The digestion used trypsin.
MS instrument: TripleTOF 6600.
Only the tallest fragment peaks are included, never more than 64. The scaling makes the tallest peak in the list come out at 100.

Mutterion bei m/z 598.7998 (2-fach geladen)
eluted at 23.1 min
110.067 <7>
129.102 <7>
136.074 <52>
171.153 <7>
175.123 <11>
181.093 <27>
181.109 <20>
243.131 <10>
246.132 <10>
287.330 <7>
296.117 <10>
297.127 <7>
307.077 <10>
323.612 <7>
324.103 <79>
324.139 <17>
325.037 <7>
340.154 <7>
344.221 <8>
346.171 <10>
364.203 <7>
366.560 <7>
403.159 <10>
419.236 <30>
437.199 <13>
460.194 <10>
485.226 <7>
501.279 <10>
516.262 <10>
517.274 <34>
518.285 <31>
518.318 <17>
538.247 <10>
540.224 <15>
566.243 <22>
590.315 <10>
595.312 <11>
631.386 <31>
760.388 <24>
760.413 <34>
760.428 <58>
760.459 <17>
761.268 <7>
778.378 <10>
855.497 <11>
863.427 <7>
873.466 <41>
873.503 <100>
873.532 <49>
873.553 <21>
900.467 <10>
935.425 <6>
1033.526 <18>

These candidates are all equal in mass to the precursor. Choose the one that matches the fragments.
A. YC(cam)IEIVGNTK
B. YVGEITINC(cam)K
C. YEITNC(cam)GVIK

A, which is YC(cam)IEIVGNTK. Matching the b and y ions to the spectrum gives 8 for A, 2 for B and 2 for C.

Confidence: 99%
Marked peaks: y(8) 873.50 | b(2) 324.10 | imm Y 136.07 | y(9) 2+ 517.27 | y(7) 760.41 | y(6) 631.39 | y(5) 518.29 | y(9) 1033.53 | y(8)-H2O 855.50 | b(6) 778.38 | y(1)-H2O 129.10